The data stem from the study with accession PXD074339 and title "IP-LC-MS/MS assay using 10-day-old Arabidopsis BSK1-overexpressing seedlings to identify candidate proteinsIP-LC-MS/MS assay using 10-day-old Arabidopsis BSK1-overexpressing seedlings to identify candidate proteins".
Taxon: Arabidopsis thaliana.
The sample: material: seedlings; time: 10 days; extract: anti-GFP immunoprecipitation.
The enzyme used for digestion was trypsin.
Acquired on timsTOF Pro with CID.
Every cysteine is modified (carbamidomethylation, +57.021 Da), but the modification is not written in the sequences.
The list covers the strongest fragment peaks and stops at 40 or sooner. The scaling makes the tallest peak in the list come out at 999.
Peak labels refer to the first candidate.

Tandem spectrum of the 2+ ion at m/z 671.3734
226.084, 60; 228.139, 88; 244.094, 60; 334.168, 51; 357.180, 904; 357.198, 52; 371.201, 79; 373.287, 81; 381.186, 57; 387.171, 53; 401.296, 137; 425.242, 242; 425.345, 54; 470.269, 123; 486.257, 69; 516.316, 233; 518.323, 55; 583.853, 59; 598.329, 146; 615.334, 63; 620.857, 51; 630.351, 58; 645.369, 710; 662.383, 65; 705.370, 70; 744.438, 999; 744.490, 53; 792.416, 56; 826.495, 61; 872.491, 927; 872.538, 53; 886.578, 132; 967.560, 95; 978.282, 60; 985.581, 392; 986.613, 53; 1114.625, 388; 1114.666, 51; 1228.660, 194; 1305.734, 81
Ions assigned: 226.084 NE-H2O internal, 228.139 b2, 244.094 NE internal, 357.180 b3, 401.296 y3, 470.269 b4, 516.316 y4, 598.329 b5, 645.369 y5, 662.383 p-H2O++, 744.438 y6, 872.491 y7, 967.560 y8-H2O, 985.581 y8, 1114.625 y9, 1228.660 y10
Best match: INELQVEDLLR
Certainty: almost certain, 99%
Could also be: n/a
Modified residues: none
Molecular formula: C58H100N16O20
Theoretical neutral mass: 1340.7300 Da
Error: +1.7 ppm
Cleavages seen: 8 of 10
Precursor neutral mass: 1340.732 Da
Stretches of unproven order: L9-R11